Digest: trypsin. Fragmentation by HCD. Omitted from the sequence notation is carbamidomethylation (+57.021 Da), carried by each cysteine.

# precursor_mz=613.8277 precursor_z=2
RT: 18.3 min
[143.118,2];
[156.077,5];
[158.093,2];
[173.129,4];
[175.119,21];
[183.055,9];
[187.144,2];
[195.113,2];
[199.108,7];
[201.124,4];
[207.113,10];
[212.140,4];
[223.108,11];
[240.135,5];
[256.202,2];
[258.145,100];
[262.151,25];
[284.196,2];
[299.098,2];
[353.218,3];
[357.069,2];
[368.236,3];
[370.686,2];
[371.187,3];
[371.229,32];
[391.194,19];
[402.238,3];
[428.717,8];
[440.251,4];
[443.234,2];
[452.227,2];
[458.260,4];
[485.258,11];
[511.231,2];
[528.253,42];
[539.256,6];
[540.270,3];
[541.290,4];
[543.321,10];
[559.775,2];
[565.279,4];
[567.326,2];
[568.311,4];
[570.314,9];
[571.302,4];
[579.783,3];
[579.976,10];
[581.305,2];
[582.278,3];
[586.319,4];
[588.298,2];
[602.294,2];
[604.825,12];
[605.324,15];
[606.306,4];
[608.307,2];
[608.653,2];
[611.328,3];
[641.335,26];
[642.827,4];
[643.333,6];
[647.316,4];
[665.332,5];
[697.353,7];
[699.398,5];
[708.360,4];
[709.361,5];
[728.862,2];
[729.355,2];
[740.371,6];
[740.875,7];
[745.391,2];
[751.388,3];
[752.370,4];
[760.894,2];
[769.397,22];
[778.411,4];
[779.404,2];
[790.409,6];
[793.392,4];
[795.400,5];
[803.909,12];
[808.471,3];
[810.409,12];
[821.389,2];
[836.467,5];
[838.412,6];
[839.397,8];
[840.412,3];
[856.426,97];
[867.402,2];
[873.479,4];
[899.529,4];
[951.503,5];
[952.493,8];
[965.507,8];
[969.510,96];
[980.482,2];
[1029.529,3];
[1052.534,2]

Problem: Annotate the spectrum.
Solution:
175.119: y1 +R
262.151: y2 +S
391.194: y3 +E
528.253: y4 +H
641.335: y5 +L
769.397: y6 +Q
856.426: y7 +S
428.717: y7^2
969.510: y8 +L
485.258: y8^2
258.145: b2 +[Acetyl]-SK
371.229: b3 +L
458.260: b4 +S
586.319: b5 +Q
699.398: b6 +L
836.467: b7 +H
965.507: b8 +E
1052.534: b9 +S
158.093: y1-NH3
511.231: y4-NH3
751.388: y6-H2O
752.370: y6-NH3
838.412: y7-H2O
839.397: y7-NH3
951.503: y8-H2O
952.493: y8-NH3
240.135: b2-H2O
353.218: b3-H2O
440.251: b4-H2O
568.311: b5-H2O
808.471: a7
604.825: precursor-H2O^2
173.129: int LS-CO
201.124: int LS
605.324: precursor-H2O^2 M+1

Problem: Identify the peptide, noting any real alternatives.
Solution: [Acetyl]-SKLSQLHESR
Match probability: 99%
Alternatives: nothing close

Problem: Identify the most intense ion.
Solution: The identity of the m/z 258.145 peak is b2: the first 2 residues (SK), charge 1+.

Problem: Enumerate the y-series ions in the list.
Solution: y1, y2, y3, y4, y5, y6, y7 and y8.